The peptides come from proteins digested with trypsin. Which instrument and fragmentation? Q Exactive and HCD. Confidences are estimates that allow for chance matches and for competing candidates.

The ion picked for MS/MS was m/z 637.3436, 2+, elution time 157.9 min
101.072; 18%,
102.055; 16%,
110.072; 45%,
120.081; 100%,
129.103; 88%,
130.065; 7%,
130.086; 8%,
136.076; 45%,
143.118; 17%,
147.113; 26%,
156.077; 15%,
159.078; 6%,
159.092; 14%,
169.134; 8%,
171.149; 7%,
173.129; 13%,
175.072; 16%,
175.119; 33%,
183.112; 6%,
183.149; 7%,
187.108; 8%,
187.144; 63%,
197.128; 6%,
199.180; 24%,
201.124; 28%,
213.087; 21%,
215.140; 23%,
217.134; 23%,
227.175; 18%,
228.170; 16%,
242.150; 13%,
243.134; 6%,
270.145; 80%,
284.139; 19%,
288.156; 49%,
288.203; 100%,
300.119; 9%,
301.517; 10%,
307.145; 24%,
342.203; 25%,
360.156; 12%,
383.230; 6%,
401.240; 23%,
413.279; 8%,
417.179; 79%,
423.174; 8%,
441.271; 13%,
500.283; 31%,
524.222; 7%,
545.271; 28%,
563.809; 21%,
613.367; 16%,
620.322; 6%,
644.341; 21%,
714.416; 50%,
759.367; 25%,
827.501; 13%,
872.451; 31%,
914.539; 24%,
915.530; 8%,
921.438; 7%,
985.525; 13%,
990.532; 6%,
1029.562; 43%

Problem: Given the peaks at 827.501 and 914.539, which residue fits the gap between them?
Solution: Between the peaks lies a gap of 87.038, matching serine (S), for which the residue mass is 87.032.

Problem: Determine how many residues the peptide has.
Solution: The peptide has 11 residues.

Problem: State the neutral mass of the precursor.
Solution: 1272.673 Da, i.e. (m/z − 1.00728) × 2.

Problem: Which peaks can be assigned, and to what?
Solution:
ion	m/z
y1 +R	175.119
y2 +L	288.203
y4 +PD	500.283
y5 +L	613.367
y6 +T	714.416
y7 +L	827.501
y8 +S	914.539
y9 +N(deam)	1029.562
y10++ +P	563.809
b3 +FPN(deam)	360.156
a2	217.134
internal PN(deam)S	300.119
imm. F	120.081

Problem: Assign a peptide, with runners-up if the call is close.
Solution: FPN(deam)SLTLPDLR
Certainty: confident
Alternatives: nothing close

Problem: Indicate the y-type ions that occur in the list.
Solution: y1, y2, y4, y5, y6, y7, y8, y9 and y10.

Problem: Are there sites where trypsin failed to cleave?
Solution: None present.

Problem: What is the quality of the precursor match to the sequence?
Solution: Theoretical m/z = 637.3430, thus error = +1.0 ppm.

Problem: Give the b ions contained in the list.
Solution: b3.